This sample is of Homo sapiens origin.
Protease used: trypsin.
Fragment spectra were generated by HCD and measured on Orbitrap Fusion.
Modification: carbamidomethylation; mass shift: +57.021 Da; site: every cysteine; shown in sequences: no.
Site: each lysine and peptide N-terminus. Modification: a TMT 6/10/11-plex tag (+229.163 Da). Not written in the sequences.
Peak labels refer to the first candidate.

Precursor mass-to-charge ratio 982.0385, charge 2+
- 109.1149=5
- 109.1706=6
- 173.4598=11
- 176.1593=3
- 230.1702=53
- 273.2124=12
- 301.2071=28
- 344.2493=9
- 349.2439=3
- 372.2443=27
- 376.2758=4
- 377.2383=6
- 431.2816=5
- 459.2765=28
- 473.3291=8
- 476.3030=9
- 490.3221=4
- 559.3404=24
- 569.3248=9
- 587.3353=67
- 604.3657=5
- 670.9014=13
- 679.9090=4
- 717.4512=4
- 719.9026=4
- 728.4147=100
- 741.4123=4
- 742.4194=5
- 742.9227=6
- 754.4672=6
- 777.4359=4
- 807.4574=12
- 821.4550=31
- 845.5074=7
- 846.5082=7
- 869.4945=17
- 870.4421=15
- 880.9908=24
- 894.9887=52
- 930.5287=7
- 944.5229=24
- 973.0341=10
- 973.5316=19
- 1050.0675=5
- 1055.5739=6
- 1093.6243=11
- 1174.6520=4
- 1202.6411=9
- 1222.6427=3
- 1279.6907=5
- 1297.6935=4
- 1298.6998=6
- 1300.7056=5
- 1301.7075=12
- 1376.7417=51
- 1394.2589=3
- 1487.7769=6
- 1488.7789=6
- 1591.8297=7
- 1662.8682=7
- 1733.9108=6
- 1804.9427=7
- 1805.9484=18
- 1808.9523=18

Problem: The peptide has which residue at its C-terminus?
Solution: Glycine, i.e. G.

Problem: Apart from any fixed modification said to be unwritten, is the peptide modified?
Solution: No, none.

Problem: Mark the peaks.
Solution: 1093.6243 y7, 1279.6907 y9 +GE, 1376.7417 y10 +P, 1591.8297 y12 +SQ, 1662.8682 y13 +A, 301.2071 b1 +A, 372.2443 b2 +A, 459.2765 b3 +S, 587.3353 b4 +Q, 741.4123 b6 +PG, 670.9014 b9²⁺ +ELK, 728.4147 b10²⁺ +D, 821.4550 b11²⁺ +W, 894.9887 b12²⁺ +F, 944.5229 b13²⁺ +V, 1487.7769 y11-NH3, 569.3248 b4-H2O, 719.9026 b10-NH3²⁺, 273.2124 a1, 344.2493 a2, 431.2816 a3, 559.3404 a4, 973.0341 p-H2O²⁺, 973.5316 p-NH3²⁺, 754.4672 internal-PGELK, 869.4945 internal-PGELKD, 230.1702 intact tag, 1488.7789 y11-NH3 M+1

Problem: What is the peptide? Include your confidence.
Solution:
1. AASQPGELKDWFVG (confident)

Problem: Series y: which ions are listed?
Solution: y7, y9, y10, y12 and y13.

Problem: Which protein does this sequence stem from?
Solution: Carboxypeptidase E (CPE, P16870), residues 165 to 178.